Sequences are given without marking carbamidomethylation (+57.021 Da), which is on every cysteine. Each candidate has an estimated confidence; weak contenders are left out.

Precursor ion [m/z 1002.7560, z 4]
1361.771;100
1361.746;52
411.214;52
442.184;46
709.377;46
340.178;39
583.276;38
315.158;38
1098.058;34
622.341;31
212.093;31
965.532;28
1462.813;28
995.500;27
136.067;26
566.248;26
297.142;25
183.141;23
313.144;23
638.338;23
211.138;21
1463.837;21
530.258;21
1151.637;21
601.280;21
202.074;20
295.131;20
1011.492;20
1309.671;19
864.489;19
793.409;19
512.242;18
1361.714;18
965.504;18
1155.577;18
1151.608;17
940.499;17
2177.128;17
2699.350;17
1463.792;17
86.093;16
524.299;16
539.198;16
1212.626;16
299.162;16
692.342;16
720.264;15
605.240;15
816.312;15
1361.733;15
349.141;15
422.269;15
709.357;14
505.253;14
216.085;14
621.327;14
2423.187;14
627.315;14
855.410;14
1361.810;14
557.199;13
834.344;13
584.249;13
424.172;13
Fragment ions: no assignments
Peptide: no peptide assigned
Observed mass: 4006.995 Da

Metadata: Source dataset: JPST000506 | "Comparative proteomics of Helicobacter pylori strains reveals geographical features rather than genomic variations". Sample details: organism: Helicobacter pylori. Digestion of the proteins employed trypsin.